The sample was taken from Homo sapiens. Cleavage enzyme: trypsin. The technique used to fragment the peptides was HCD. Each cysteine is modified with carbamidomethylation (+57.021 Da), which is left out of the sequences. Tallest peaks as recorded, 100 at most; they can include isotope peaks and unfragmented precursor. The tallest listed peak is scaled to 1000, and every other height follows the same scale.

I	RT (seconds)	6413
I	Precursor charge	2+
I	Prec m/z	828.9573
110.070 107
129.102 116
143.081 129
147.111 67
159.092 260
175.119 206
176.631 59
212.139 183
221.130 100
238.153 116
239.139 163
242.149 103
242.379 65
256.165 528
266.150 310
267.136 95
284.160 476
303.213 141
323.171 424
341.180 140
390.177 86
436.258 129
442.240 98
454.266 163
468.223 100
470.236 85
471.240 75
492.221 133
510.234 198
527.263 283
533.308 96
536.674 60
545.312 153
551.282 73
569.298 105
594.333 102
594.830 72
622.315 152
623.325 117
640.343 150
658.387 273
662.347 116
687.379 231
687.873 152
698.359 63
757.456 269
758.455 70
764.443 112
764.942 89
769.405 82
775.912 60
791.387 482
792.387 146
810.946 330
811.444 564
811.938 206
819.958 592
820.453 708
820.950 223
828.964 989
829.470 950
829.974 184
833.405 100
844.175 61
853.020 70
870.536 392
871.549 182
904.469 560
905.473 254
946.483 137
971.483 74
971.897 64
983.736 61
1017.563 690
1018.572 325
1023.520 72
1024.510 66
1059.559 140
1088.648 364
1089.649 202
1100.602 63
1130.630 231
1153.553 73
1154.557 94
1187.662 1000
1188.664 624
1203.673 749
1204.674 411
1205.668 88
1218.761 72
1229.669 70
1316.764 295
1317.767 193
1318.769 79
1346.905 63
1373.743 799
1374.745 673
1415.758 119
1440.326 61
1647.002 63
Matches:
1) [+42.0106]-QLWGLLIEETEKR (probable)
Modifications: acetylation on the N-terminus | Molecular formula: C75H121N19O23 | Theoretical neutral mass: 1655.8883 Da | Bonds covered: 10 of 12 | Source protein: Spectrin beta chain, non-erythrocytic 1 (SPTBN1, Q01082) | Position in protein: 1572-1584 | Neutral mass: 1655.900 Da
Peak labels: 175.12 -> y1+, 303.21 -> y2+, 533.31 -> y4+, 662.35 -> y5+, 791.39 -> y6+, 904.47 -> y7+, 1017.56 -> y8+, 1130.63 -> y9+, 1187.66 -> y10+, 594.33 -> y10++, 1373.74 -> y11+, 687.38 -> y11++, 284.16 -> b2+, 470.24 -> b3+, 527.26 -> b4+, 640.34 -> b5+, 266.15 -> b2-H2O+, 267.14 -> b2-NH3+, 510.23 -> b4-NH3+, 143.08 -> a1+, 256.17 -> a2+, 442.24 -> a3+, 159.09 -> Imm-W, 594.83 -> y10++ isotope, 792.39 -> y6+ isotope, 905.47 -> y7+ isotope, 1018.57 -> y8+ isotope, 1188.66 -> y10+ isotope, 1374.75 -> y11+ isotope